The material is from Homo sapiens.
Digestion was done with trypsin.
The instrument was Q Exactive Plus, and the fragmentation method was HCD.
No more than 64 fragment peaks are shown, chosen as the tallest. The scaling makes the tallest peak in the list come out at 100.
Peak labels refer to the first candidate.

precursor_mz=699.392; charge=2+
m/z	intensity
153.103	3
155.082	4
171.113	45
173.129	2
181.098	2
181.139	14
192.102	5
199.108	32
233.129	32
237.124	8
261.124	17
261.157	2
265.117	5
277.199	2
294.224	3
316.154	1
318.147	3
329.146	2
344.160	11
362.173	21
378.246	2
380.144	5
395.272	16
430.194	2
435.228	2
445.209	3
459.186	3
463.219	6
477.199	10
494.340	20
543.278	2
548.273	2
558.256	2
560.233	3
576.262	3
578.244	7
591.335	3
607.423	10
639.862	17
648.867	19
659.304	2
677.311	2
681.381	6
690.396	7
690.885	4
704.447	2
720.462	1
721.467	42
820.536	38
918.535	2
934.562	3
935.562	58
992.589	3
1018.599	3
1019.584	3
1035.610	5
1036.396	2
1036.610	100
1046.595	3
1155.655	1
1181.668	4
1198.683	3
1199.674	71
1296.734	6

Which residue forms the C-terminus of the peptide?
Arginine, written R.

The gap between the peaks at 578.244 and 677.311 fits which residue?
Here the gap is 99.067, a match for valine (V) with its residue mass of 99.068.

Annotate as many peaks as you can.
y1 = 181.139 | y2 = 294.224 | y3 = 395.272 | y4 = 494.340 | y5 = 607.423 | y6 = 721.467 | y7 = 820.536 | y8 = 935.562 | y9 = 1036.610 | y10 = 1199.674 | y11 = 1296.734 | y11++ = 648.867 | b2 = 199.108 | b3 = 362.173 | b4 = 463.219 | b5 = 578.244 | b6 = 677.311 | y2-NH3 = 277.199 | y3-NH3 = 378.246 | y6-NH3 = 704.447 | y8-NH3 = 918.535 | y9-H2O = 1018.599 | y9-NH3 = 1019.584 | y10-H2O = 1181.668 | y10-H2O++ = 591.335 | y11-H2O++ = 639.862 | b2-H2O = 181.098 | b3-H2O = 344.160 | b4-H2O = 445.209 | b5-H2O = 560.233 | b6-H2O = 659.304 | a2 = 171.113 | int(PY-CO) = 233.129 | int(YT-CO) = 237.124 | int(PY) = 261.124 | int(YT) = 265.117 | int(DVN) = 329.146 | int(YTD) = 380.144 | int(TDVN) = 430.194 | int(PYTD) = 477.199

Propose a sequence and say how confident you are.
TPYTDVNIVTIR[Label:13C(6)] - 99%